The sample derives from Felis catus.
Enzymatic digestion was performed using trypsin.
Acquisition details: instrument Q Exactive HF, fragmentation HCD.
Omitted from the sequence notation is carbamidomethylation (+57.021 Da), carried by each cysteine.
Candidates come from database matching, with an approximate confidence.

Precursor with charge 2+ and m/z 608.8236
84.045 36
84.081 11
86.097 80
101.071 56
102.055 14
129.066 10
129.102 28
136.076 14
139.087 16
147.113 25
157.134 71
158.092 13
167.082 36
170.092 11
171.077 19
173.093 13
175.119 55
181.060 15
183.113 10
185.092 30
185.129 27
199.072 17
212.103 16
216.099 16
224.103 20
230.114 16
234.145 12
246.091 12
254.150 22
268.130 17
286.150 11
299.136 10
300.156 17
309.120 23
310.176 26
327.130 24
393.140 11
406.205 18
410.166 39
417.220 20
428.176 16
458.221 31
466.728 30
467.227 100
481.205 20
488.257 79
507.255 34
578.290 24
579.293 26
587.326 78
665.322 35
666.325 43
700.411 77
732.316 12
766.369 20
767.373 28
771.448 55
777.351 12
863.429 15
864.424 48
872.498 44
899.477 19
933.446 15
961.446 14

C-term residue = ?
R = arginine.

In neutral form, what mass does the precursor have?
Multiplying (m/z − 1.00728) by 2 gives a neutral mass of 1215.633 Da.

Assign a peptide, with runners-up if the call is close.
ESQTALVANQR
Chance of being right: 0.99

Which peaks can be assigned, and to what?
86.097: imm L/I
488.257: y4
587.326: y5
700.411: y6
101.071: imm Q
771.448: y7
175.119: y1
872.498: y8
84.045: imm E-H2O
327.130: b3-H2O
417.220: y3
199.072: b2-H2O
428.176: b4-H2O
102.055: a1
158.092: y1-NH3
286.150: y2-NH3